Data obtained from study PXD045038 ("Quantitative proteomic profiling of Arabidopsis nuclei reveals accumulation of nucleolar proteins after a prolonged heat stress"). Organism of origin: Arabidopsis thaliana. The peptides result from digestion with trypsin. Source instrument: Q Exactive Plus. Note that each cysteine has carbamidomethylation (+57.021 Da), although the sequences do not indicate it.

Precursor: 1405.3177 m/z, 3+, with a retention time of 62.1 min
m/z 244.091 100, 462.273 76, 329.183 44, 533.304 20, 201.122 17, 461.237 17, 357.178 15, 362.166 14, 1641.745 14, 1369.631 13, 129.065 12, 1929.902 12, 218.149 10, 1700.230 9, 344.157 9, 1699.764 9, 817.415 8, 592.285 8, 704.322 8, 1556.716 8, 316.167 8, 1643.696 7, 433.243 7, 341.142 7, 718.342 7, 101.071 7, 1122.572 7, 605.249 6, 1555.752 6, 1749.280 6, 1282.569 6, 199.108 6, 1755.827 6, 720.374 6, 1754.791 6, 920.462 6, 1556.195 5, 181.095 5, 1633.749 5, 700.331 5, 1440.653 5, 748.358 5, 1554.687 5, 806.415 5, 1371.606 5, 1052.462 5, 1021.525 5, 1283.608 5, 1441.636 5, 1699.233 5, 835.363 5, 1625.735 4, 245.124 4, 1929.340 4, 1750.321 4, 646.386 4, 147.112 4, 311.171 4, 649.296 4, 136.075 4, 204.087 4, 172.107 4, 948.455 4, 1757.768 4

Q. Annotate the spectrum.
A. 147.112 [y1 +K], 218.149 [y2 +A], 462.273 [y4 +PF], 533.304 [y5 +A], 646.386 [y6 +L], 806.415 [y7 +C], 920.462 [y8 +N], 1021.525 [y9 +T], 1122.572 [y10 +T], 1282.569 [y11 +C], 1369.631 [y12 +S], 1440.653 [y13 +A], 1554.687 [y14 +N], 1641.745 [y15 +S], 1754.791 [y16 +I], 1633.749 [y30^2], 1699.233 [y31^2 +M], 129.065 [b2 +GA], 244.091 [b3 +D], 357.178 [b4 +I], 718.342 [b7 +PTY], 817.415 [b8 +V], 948.455 [b9 +M], 201.122 [y2-NH3], 700.331 [b7-H2O], 101.071 [a2], 329.183 [a4], 181.095 [int PT-H2O], 199.108 [int PT], 316.167 [int APF], 461.237 [int PTYV], 649.296 [int PTYVMG], 136.075 [imm(Y)]

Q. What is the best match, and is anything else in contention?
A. GADIPTYVMGVNEQDYGHDVANIISNASCTTNCLAPFAK - very high

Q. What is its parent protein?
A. Glyceraldehyde-3-phosphate dehydrogenase GAPB, chloroplastic (GAPB, P25857), residues 207 to 245; number of other genes with the same peptide: 2.